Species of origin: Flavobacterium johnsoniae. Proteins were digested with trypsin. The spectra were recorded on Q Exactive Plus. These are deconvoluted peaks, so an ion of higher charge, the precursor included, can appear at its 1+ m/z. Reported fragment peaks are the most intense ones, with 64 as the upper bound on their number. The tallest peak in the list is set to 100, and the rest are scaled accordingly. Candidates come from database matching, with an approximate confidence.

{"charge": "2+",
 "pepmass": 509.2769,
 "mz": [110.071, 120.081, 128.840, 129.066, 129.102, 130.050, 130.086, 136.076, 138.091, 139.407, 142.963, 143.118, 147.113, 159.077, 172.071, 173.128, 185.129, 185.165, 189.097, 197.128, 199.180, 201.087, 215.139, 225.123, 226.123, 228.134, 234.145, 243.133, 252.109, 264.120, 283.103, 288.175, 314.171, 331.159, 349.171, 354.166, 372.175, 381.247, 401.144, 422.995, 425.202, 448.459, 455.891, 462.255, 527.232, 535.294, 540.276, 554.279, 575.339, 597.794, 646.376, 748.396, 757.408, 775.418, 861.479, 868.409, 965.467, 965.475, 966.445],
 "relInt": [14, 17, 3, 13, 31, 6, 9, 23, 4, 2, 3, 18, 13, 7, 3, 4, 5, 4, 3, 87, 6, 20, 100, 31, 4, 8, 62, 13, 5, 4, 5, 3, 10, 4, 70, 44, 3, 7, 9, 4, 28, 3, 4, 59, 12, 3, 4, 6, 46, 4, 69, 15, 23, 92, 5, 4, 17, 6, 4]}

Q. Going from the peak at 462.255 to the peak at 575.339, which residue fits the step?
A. The spacing of 113.084 matches leucine or isoleucine (L/I), whose residue mass is 113.084.

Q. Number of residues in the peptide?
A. 9 residues.

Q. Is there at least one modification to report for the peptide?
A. No modification to report.

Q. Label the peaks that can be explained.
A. 147.113 y1 +K, 234.145 y2 +S, 349.171 y3 +D, 462.255 y4 +I, 575.339 y5 +L, 288.175 y5++, 646.376 y6 +A, 775.418 y7 +E, 243.133 b2 +EI, 372.175 b3 +E, 129.102 y1-H2O, 130.086 y1-NH3, 331.159 y3-H2O, 757.408 y7-H2O, 225.123 b2-H2O, 354.166 b3-H2O, 425.202 b4-H2O, 215.139 a2, 185.129 internal-AL, 201.087 internal-EA, 314.171 internal-IEA

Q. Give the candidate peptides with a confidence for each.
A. EIEALIDSK
Confidence in the match: near certain, 99%

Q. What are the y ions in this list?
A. y1, y2, y3, y4, y5, y6 and y7.

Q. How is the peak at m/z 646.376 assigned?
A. You are looking at y6 at m/z 646.376, which corresponds to the last 6 residues (ALIDSK), charge 1+.